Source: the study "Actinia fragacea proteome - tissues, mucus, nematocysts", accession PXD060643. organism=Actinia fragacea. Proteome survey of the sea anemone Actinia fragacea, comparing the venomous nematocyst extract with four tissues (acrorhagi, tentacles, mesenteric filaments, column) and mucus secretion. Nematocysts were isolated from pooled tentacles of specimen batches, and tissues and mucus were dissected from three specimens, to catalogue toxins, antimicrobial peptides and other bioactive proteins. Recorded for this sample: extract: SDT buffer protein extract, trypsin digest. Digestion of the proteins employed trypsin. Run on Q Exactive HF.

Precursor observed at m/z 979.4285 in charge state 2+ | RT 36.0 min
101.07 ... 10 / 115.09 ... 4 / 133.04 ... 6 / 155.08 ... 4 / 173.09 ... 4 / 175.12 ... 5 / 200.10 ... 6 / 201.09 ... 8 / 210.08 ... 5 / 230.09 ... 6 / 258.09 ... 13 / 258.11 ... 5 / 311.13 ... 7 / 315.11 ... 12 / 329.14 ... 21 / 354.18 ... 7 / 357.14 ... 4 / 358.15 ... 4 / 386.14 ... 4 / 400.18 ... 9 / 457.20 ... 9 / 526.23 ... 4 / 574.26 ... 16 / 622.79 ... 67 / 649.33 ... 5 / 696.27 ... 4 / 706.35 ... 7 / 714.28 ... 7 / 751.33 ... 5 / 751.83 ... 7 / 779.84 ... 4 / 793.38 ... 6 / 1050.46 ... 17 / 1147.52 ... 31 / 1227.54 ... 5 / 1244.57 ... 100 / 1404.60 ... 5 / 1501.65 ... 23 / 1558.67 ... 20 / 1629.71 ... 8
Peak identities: 175.12 = y1 +R, 649.33 = y5, 706.35 = y6 +G, 793.38 = y7 +S, 1050.46 = y9 +PC[+57.0215], 1147.52 = y10 +P, 574.26 = y10^2, 1244.57 = y11 +P, 622.79 = y11^2, 1404.60 = y12 +C[+57.0215], 1501.65 = y13 +P, 751.33 = y13^2, 1558.67 = y14 +G, 779.84 = y14^2, 1629.71 = y15 +A, 201.09 = b2 +AE, 329.14 = b3 +Q, 400.18 = b4 +A, 457.20 = b5 +G, 714.28 = b7 +PC[+57.0215], 1227.54 = y11-NH3, 311.13 = b3-H2O, 696.27 = b7-H2O, 173.09 = a2, 155.08 = internal GP, 200.10 = internal QA, 230.09 = internal PC[+57.0215]-CO, 258.09 = internal PC[+57.0215], 258.11 = internal EQ, 315.11 = internal GPC[+57.0215], 354.18 = internal QAGP, 386.14 = internal AGPC[+57.0215], 101.07 = imm. Q, 133.04 = imm. C(cam), 751.83 = y13^2+i
Match: AEQAGPC[+57.0215]PPPC[+57.0215]SGPFTER (firm)
Modified residues: carbamidomethylation on C7 and carbamidomethylation on C11
Monoisotopic mass: 1956.8458 Da
Mass error: -1.7 ppm
Backbone bonds with an ion: 12 of 17
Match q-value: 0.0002
Measured neutral mass: 1956.842 Da
Order taken from the database: A1-E2, P10-C11, P14-E17